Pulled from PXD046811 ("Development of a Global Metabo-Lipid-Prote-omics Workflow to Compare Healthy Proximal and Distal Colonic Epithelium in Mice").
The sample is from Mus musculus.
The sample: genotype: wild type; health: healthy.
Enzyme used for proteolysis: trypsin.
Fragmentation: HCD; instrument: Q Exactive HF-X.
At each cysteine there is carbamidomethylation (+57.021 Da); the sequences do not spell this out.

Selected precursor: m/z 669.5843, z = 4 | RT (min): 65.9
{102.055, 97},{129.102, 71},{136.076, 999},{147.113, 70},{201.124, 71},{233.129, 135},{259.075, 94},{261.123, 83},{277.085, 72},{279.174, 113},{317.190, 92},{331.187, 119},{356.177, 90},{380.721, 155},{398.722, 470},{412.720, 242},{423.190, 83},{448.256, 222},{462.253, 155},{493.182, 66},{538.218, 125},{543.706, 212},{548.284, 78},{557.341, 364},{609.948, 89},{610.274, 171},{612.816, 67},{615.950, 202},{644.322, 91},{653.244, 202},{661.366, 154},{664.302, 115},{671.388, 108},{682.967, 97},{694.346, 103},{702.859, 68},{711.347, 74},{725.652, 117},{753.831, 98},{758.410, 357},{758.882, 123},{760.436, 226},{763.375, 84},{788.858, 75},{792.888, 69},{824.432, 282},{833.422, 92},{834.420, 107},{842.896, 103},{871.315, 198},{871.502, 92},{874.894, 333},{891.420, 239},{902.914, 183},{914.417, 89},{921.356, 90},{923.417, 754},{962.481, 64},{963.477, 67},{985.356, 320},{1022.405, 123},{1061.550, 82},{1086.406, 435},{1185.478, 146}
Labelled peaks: immonium E = 102.055 | immonium Y = 136.076 | a2 = 201.124 | y5++ = 279.174 | y5 = 557.341 | b11++ = 612.816 | y6 = 671.388 | b12++ = 694.346 | y7 = 758.410 | y8 = 871.502 | b15++ = 902.914
Best candidate: IDPIKREDAGEYQCEISNPVSVR [90%]
Chemical formula: C113H183N33O40S; Cleavages seen: 6 of 22; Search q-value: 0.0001; Taxon: Mus musculus